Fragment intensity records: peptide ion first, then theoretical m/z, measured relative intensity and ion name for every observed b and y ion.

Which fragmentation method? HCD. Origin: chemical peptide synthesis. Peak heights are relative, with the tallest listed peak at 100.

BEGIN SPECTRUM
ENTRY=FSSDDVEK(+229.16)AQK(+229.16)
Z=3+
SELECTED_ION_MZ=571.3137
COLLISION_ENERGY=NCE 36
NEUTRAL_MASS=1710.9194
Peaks
739.417 / 100% = y9^2 | 531.340 / 78% = y5^2 | 782.933 / 74% = y10^2 |
376.276 / 54% = y1 | 580.874 / 53% = y6^2 | 466.818 / 50% = y4^2 |
638.387 / 46% = y7^2 | 575.371 / 36% = y3 | 695.901 / 34% = y8^2 |
504.334 / 29% = y2 | 235.108 / 24% = b2 | 552.194 / 4% = b5 |
437.167 / 3% = b4 | 322.140 / 2% = b3
END SPECTRUM

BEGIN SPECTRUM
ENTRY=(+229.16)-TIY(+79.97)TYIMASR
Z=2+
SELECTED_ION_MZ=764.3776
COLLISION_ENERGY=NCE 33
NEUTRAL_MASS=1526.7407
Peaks
175.119 / 100% = y1 | 464.229 / 99% = y4 | 331.218 / 96% = b1 |
333.188 / 71% = y3 | 951.443 / 55% = b5 | 1064.527 / 50% = b6 |
262.151 / 49% = y2 | 444.302 / 46% = b2 | 740.376 / 30% = y6 |
577.313 / 29% = y5 | 1084.453 / 29% = y8 | 788.379 / 28% = b4 |
1197.537 / 27% = y9 | 841.424 / 26% = y7 | 1195.567 / 23% = b7 |
687.332 / 18% = b3 | 1266.604 / 11% = b8 | 1353.636 / 11% = b9 |
599.272 / 4% = y9^2
END SPECTRUM

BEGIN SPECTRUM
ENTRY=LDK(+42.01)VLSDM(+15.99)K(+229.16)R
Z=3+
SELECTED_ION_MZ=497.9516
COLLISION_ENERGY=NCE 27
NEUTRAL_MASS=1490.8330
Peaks
497.781 / 100% = y6^2 | 498.292 / 94% = b4 | 547.315 / 56% = y7^2 |
689.882 / 45% = y9^2 | 632.368 / 43% = y8^2 | 399.224 / 20% = b3 |
441.239 / 18% = y5^2 | 229.118 / 7% = b2 | 340.210 / 4% = y3^2 |
397.723 / 3% = y4^2 | 611.376 / 2% = b5 | 175.119 / 1% = y1
END SPECTRUM

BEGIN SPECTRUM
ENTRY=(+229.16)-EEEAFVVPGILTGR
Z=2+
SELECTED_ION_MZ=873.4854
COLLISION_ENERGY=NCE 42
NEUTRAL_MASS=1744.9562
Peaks
835.404 / 100% = b5 | 688.335 / 98% = b4 | 359.213 / 87% = b1 |
617.298 / 79% = b3 | 175.119 / 77% = y1 | 488.255 / 63% = b2 |
713.430 / 55% = y7 | 934.472 / 47% = b6 | 232.140 / 27% = y2 |
333.188 / 24% = y3 | 1033.540 / 19% = b7 | 446.272 / 17% = y4 |
812.499 / 16% = y8 | 1129.673 / 13% = y11 | 911.567 / 10% = y9 |
1058.636 / 9% = y10 | 559.356 / 5% = y5 | 1258.715 / 5% = y12 |
1387.758 / 5% = y13 | 1187.615 / 3% = b9
END SPECTRUM

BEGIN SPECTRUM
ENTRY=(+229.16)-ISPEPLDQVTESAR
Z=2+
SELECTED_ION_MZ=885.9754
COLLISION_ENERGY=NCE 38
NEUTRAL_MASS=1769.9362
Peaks
343.254 / 100% = b1 | 430.286 / 70% = b2 | 790.405 / 70% = y7 |
656.382 / 49% = b4 | 175.119 / 44% = y1 | 333.188 / 39% = y3 |
1115.569 / 38% = y10 | 1341.664 / 29% = y12 | 1428.697 / 23% = y13 |
981.545 / 22% = b7 | 563.278 / 9% = y5 | 905.432 / 9% = y8 |
246.156 / 8% = y2 | 462.231 / 7% = y4 | 662.347 / 7% = y6 |
1109.604 / 7% = b8 | 866.518 / 6% = b6 | 558.288 / 5% = y10^2 |
527.339 / 4% = b3 | 1208.672 / 3% = b9 | 1244.612 / 3% = y11 |
753.434 / 2% = b5 | 1018.516 / 2% = y9 | 1596.832 / 2% = b13 |
1438.763 / 1% = b11
END SPECTRUM

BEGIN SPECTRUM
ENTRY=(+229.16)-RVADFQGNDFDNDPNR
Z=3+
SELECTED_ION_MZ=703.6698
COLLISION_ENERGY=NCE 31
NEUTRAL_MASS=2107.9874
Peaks
386.215 / 100% = y3 | 336.206 / 63% = b4^2 | 616.815 / 30% = b9^2 |
175.119 / 21% = y1 | 671.404 / 17% = b4 | 473.769 / 13% = b6^2 |
615.284 / 10% = y5 | 559.301 / 8% = b8^2 | 502.280 / 7% = b7^2 |
409.740 / 5% = b5^2 | 386.271 / 4% = b1 | 193.639 / 3% = b1^2 |
278.692 / 3% = b3^2 | 690.349 / 3% = b10^2 | 289.162 / 2% = y2 |
501.242 / 2% = y4 | 556.377 / 2% = b3
END SPECTRUM

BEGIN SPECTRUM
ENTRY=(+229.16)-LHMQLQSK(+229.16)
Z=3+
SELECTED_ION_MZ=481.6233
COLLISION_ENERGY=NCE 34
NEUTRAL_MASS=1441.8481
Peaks
463.308 / 100% = y2 | 370.210 / 94% = b4^2 | 480.313 / 73% = b2 |
591.366 / 53% = y3 | 611.354 / 47% = b3 | 376.276 / 45% = y1 |
704.450 / 29% = y4 | 240.660 / 17% = b2^2 | 426.752 / 17% = b5^2 |
343.254 / 15% = b1 | 739.412 / 12% = b4 | 306.180 / 8% = b3^2 |
416.758 / 6% = y5^2 | 490.781 / 5% = b6^2 | 852.496 / 3% = b5 |
232.158 / 2% = y2^2
END SPECTRUM

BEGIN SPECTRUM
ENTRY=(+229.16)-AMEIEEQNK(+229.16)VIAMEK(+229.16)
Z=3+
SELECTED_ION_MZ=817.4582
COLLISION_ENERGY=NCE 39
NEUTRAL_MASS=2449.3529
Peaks
561.290 / 100% = b3 | 376.276 / 90% = y1 | 301.207 / 67% = b1 |
432.248 / 46% = b2 | 707.396 / 43% = y4 | 803.417 / 40% = b5 |
674.374 / 39% = b4 | 820.480 / 33% = y5 | 505.318 / 32% = y2 |
636.359 / 27% = y3 | 766.413 / 27% = b9^2 | 932.460 / 26% = b6 |
1174.561 / 20% = b8 | 815.947 / 16% = b10^2 | 919.548 / 15% = y6 |
1060.518 / 15% = b7 | 872.489 / 8% = b11^2 | 908.008 / 5% = b12^2 |
1531.819 / 4% = b9 | 638.907 / 3% = y7^2 | 759.958 / 3% = y9^2 |
945.542 / 3% = y12^2
END SPECTRUM